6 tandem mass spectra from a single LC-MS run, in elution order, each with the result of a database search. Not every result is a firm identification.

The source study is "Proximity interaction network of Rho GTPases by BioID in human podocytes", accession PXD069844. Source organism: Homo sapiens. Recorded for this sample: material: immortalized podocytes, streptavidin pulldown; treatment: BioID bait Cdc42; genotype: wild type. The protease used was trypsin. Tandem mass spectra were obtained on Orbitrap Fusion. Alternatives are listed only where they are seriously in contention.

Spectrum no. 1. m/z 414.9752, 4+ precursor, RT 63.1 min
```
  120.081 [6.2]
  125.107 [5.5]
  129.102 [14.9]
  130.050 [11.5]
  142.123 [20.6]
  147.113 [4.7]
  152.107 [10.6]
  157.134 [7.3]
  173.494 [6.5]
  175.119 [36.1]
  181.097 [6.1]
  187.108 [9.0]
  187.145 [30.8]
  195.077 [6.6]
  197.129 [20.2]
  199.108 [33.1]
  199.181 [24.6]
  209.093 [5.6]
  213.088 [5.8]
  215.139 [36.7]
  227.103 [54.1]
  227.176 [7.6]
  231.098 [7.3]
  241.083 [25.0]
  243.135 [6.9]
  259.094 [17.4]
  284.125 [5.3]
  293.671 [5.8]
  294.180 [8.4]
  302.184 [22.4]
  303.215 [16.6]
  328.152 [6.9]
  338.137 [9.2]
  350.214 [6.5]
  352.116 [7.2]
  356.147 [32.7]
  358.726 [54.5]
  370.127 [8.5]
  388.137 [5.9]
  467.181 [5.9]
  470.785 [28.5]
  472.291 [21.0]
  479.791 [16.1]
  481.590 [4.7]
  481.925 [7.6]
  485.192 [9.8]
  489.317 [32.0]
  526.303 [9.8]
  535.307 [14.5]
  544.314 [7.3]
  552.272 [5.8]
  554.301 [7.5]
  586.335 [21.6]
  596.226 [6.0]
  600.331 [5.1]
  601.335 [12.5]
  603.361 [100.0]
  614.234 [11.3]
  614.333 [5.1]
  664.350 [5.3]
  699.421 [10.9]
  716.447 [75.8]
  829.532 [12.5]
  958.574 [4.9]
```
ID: LTPEEEEILNK(+58.01)KR
How sure: leaning, 75%
Marked peaks: 175.119 = y1, 181.097 = int TP-H2O, 187.145 = a2, 197.129 = b2-H2O, 199.108 = int TP, 199.181 = int IL-CO, 209.093 = int PE-H2O, 215.139 = b2, 227.103 = int PE, 227.176 = int IL, 231.098 = int EE-CO, 241.083 = int EE-H2O, 243.135 = int EI, 259.094 = int EE, 293.671 = y4-NH3²⁺, 294.180 = b3-H2O, 302.184 = y4²⁺, 303.215 = y2, 328.152 = int TPE, 338.137 = int PEE-H2O, 350.214 = y5-NH3²⁺, 356.147 = int PEE, 358.726 = y5²⁺, 370.127 = int EEE-H2O, 388.137 = int EEE, 470.785 = y7-H2O²⁺, 472.291 = y3-NH3, 479.791 = y7²⁺, 481.590 = y11³⁺, 481.925 = y11³⁺ isotope, 485.192 = int PEEE, 489.317 = y3, 535.307 = y8-H2O²⁺, 544.314 = y8²⁺, 552.272 = b5-H2O, 586.335 = y4-NH3, 603.361 = y4, 614.234 = int PEEEE, 664.350 = y10-H2O²⁺, 699.421 = y5-NH3, 716.447 = y5, 829.532 = y6, 958.574 = y7

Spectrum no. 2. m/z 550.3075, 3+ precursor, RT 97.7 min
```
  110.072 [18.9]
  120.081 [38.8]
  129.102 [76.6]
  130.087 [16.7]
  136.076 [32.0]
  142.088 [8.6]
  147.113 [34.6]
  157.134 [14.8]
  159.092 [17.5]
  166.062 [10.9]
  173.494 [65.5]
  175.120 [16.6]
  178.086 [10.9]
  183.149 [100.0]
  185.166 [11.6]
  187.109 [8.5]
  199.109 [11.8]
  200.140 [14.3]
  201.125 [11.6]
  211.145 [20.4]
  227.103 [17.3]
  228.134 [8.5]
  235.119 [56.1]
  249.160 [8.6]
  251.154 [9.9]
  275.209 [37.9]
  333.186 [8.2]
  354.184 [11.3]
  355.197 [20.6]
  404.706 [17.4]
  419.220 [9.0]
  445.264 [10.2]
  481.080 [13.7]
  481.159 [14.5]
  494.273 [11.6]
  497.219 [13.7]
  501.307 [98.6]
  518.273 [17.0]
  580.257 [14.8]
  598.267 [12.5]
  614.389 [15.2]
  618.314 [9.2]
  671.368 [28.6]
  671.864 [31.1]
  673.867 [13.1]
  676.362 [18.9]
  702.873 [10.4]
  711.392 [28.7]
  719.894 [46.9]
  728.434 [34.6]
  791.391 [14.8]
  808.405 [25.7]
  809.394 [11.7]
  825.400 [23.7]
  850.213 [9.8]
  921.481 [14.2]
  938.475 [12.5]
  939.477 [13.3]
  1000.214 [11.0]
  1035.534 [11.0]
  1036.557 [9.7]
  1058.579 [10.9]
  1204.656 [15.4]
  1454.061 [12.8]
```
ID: PLPHFDTINLPEKK
How sure: confident, 99%
Calculated mass: 1647.8984 Da
Share of listed intensity explained: 66%
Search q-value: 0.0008
Marked peaks: 110.072 = imm(H), 120.081 = imm(F), 129.102 = y1-H2O, 130.087 = y1-NH3, 147.113 = y1, 183.149 = a2, 199.109 = int PE-CO, 200.140 = int IN-CO, 211.145 = b2, 227.103 = int PE, 228.134 = int IN, 235.119 = int PH, 251.154 = y4²⁺, 275.209 = y2, 354.184 = b6²⁺, 355.197 = int PEK, 404.706 = b7²⁺, 445.264 = b4, 497.219 = int PHFD, 501.307 = y4, 518.273 = b9²⁺, 598.267 = int PHFDT, 614.389 = y5, 671.368 = y11²⁺, 671.864 = y11²⁺ isotope, 711.392 = y6-NH3, 719.894 = y12²⁺, 728.434 = y6, 808.405 = b7, 921.481 = b8, 1035.534 = b9, 1204.656 = y10

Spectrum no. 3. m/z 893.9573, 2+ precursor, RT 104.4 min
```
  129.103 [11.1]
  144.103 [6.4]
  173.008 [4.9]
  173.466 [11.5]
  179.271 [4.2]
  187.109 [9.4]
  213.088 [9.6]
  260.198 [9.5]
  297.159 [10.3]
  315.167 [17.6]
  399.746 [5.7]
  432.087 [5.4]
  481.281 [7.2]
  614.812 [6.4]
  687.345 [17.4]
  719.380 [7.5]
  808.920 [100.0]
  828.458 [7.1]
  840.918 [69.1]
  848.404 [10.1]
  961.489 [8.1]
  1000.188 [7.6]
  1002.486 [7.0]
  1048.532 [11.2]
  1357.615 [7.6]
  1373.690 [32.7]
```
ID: VSVGAPDLSLEAS(+27.99)EGSIK
How sure: doubtful, 20%
Not ruled out: VSVGAPDLSLEASEGS(+27.99)IK (doubtful, 20%)
The doubt is over which residue is modified.
Marked peaks under the best match: 129.103 = y1-H2O, 187.109 = b2, 260.198 = y2, 315.167 = int SVGA, 687.345 = y13²⁺, 848.404 = y8, 961.489 = y9, 1048.532 = y10, 1373.690 = y13

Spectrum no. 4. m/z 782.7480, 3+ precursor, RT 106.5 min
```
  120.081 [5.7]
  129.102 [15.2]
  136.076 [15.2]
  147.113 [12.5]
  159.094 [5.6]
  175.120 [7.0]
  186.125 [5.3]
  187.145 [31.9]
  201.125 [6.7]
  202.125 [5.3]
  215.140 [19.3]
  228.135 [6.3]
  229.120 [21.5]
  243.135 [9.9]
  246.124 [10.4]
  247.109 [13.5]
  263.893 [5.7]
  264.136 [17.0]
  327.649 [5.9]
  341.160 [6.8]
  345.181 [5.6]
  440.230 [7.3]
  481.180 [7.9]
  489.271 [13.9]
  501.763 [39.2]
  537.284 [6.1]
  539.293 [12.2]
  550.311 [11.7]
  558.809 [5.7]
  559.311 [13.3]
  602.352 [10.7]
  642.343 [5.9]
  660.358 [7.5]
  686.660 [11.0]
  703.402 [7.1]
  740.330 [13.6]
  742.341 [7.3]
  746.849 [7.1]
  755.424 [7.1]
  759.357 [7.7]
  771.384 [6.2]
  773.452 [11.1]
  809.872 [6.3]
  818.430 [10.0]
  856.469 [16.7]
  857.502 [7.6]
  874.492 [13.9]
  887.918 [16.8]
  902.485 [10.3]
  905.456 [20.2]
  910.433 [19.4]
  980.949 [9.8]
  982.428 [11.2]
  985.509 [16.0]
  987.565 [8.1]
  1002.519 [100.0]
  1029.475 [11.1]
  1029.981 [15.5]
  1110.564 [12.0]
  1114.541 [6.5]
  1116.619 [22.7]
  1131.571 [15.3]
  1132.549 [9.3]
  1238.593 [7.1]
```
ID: TLTGK(+58.01)TITLEVEPSDTIENVK
How sure: leaning, 70%
Marked peaks: 129.102 = y1-H2O, 147.113 = y1, 187.145 = a2, 201.125 = int EV-CO, 215.140 = b2, 229.120 = int EV, 243.135 = int LE, 345.181 = int TGK(+58.01), 489.271 = y4, 501.763 = y9²⁺, 558.809 = b10²⁺, 559.311 = b5, 602.352 = y5, 642.343 = b6-H2O, 660.358 = b6, 703.402 = y6, 755.424 = b7-H2O, 773.452 = b7, 818.430 = y7, 856.469 = b8-H2O, 874.492 = b8, 905.456 = y8, 985.509 = b18-NH3²⁺, 987.565 = b9, 1002.519 = y9, 1114.541 = y10-NH3, 1116.619 = b10, 1131.571 = y10

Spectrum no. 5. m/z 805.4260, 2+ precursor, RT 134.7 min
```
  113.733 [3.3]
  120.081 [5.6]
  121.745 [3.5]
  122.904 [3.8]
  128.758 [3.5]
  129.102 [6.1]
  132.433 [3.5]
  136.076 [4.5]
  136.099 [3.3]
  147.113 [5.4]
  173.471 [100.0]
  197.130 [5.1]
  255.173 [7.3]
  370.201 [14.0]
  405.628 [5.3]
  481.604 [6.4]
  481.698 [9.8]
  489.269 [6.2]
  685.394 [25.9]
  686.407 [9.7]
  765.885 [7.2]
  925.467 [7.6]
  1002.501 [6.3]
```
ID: (+27.99)-ILDVNDNIPVVENK
How sure: tentative, 40%
Marked peaks: 129.102 = y1-H2O, 147.113 = y1, 255.173 = b2, 370.201 = b3, 489.269 = y4, 685.394 = y6, 925.467 = b8

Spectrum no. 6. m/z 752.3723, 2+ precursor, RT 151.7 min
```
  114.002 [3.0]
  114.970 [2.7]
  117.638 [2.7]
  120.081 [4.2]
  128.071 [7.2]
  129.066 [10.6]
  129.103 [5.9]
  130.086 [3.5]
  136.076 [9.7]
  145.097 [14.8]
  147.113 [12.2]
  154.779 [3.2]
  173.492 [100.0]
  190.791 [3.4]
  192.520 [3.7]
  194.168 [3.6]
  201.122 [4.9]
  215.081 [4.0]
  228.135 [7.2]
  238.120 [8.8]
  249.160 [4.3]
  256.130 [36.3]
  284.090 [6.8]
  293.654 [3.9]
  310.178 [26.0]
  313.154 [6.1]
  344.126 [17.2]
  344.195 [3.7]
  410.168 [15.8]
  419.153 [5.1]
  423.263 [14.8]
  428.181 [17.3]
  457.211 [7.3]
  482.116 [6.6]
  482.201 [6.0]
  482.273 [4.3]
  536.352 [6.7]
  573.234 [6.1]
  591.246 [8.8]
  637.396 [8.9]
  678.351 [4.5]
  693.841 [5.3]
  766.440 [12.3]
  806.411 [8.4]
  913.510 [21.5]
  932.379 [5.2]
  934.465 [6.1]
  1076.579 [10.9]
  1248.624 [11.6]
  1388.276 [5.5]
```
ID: (+27.99)-VQGDYFETLLYK
How sure: fairly confident, 85%
Calculated mass: 1502.7293 Da
Share of listed intensity explained: 50%
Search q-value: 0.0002
Marked peaks: 120.081 = imm(F), 128.071 = b1, 129.103 = y1-H2O, 130.086 = y1-NH3, 136.076 = imm(Y), 147.113 = y1, 228.135 = a2, 238.120 = b2-H2O, 256.130 = b2, 310.178 = y2, 313.154 = b3, 410.168 = b4-H2O, 423.263 = y3, 428.181 = b4, 536.352 = y4, 573.234 = b5-H2O, 591.246 = b5, 637.396 = y5, 766.440 = y6, 913.510 = y7, 1076.579 = y8, 1248.624 = y10